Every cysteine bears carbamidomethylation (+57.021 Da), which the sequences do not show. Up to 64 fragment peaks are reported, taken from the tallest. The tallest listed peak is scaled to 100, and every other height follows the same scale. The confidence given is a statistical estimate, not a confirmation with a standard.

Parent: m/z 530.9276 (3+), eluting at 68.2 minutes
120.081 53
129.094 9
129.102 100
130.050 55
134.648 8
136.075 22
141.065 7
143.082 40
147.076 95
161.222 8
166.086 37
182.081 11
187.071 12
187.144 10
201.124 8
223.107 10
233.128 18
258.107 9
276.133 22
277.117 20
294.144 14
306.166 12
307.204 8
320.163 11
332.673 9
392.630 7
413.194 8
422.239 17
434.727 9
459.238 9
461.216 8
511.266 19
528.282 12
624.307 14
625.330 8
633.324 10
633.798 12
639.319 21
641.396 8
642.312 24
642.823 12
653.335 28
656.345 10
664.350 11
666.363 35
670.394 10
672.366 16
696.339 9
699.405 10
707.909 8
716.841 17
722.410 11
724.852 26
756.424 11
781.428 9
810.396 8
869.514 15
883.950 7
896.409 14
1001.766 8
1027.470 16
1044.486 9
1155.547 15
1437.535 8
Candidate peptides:
1. AAPRAGEQGEAMKQF (confidence 0.99)
Modifications: none; Molecular formula: C67H107N21O22S; Mass error: -0.7 ppm; Explained intensity: 27%; Bonds covered: 5 of 14
Explained peaks: [(120.081, "Imm-F"), (143.082, "b2"), (166.086, "y1"), (258.107, "internal AGE"), (276.133, "y2-18"), (277.117, "y2-17"), (294.144, "y2"), (422.239, "y3"), (459.238, "internal AMKQ"), (461.216, "y8-17^2"), (639.319, "internal PRAGEQ"), (653.335, "b7"), (724.852, "y13^2")]

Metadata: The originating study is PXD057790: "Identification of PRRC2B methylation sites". Source organism: Homo sapiens. The sample: strain: HEK 293T; extract: chymotrypsin digest. The digest was prepared with chymotrypsin. Precursors were fragmented using HCD; instrument: Q Exactive.